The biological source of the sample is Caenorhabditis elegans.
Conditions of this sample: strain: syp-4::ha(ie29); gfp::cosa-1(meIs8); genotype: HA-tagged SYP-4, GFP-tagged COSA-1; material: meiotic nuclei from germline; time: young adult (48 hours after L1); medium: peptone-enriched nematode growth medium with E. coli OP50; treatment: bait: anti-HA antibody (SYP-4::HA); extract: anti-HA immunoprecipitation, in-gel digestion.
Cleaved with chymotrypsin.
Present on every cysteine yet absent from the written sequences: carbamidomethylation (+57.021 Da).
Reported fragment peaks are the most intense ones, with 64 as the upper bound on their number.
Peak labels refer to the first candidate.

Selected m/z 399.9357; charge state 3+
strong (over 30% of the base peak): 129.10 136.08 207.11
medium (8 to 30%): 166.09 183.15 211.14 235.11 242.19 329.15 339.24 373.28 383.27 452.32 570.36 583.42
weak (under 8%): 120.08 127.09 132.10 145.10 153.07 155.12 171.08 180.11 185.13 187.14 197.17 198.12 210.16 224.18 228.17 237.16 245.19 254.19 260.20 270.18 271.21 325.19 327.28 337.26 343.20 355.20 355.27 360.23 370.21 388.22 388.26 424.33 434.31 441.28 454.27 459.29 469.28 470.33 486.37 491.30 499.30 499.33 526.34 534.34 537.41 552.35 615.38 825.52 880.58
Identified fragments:
132.10: y(1)
245.19: y(2)
373.28: y(3)
187.14: y(3) 2+
486.37: y(4)
583.42: y(5)
228.17: b(2)
615.38: b(6)
825.52: b(8)
355.27: y(3)-H2O
210.16: b(2)-H2O
211.14: b(2)-NH3
339.24: b(3)-NH3
526.34: b(5)-H2O
Leading candidate: KVKSTAPIKLL
Assignment confidence: almost certain
Mods: none; Precursor error: -0.3 ppm; Cleavages seen: 6 of 10; Source protein: Probable electron transfer flavoprotein subunit alpha, mitochondrial (F27D4.1, Q93615); Residues: 157-167; Organism: Caenorhabditis elegans; Precursor neutral mass: 1196.785 Da; Cleavage: one end was not made by the enzyme; Residues whose order the peaks leave open: K1-V2, K3-A6